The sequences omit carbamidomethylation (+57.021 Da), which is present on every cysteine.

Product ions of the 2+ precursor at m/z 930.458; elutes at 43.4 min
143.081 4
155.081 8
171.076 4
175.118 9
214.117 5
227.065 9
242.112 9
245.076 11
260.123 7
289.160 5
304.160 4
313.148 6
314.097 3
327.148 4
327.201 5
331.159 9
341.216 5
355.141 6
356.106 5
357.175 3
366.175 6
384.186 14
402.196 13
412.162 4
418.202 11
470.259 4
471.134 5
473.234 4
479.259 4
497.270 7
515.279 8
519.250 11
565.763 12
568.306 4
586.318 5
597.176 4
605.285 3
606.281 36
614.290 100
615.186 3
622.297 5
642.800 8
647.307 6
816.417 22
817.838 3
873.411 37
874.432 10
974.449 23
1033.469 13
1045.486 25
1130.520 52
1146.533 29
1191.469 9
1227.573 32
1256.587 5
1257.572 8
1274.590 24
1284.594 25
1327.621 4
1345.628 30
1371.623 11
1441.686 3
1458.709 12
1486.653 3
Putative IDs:
- STAAALAQTATPETQENR, very strong
PTMs: none | Chemical formula: C75H126N24O31 | Explained intensity: 38% | Protein match: Ferrochelatase (FECH, A0A671V4W1) | Protein's organism: Sparus aurata | Observed mass: 1858.901 Da
Ion assignments:
y1+	175.12
y2+	289.16
y3+	418.20
y5+	647.31
y8+	974.45
y9+	1045.49
y10+	1146.53
y11+	1274.59
y12+	1345.63
y13+	1458.71
b3+	260.12
b4+	331.16
b5+	402.20
b6+	515.28
b7+	586.32
y11-H2O+	1256.59
y11-NH3+	1257.57
y12-H2O+	1327.62
y13-NH3+	1441.69
b2-H2O+	171.08
b3-H2O+	242.11
b4-H2O+	313.15
b5-H2O+	384.19
b6-H2O+	497.27
b7-H2O+	568.31
internal AA	143.08
internal AAA	214.12
internal AAAL	327.20

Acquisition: This one is from Sparus aurata. Sample conditions: material: skin mucus; treatment: hypoxia. The digest was prepared with trypsin. Run on Q Exactive.